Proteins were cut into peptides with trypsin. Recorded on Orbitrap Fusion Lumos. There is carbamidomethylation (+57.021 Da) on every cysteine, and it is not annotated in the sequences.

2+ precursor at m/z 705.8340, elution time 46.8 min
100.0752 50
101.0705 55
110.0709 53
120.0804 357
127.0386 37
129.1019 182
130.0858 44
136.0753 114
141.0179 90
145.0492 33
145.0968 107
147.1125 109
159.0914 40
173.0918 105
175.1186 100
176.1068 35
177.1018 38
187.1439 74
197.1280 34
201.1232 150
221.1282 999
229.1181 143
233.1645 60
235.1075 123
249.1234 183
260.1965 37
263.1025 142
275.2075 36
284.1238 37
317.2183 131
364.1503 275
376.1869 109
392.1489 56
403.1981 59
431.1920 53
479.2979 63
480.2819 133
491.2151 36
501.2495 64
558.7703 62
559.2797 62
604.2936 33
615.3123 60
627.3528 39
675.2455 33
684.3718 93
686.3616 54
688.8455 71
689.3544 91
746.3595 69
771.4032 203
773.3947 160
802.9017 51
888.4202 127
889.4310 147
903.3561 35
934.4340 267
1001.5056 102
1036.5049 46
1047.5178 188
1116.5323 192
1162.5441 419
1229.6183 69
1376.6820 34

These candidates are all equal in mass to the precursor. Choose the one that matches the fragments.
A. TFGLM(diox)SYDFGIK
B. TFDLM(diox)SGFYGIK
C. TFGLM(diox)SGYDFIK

(B)
The b and y ion matches total 5 for A, 12 for B and 4 for C.

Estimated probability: 0.90
Peaks accounted for: y1 = 147.1125; y2 = 260.1965; y3 = 317.2183; y4 = 480.2819; y5 = 627.3528; y6 = 684.3718; y7 = 771.4032; y8 = 934.4340; y9 = 1047.5178; y10 = 1162.5441; b2 = 249.1234; b3 = 364.1503; y1-H2O = 129.1019; y1-NH3 = 130.0858; a2 = 221.1282; int DL-CO = 201.1232; int DL = 229.1181; int FD-CO = 235.1075; int FD = 263.1025; int FDL = 376.1869; int DLM(diox) = 392.1489; F immonium = 120.0804; Y immonium = 136.0753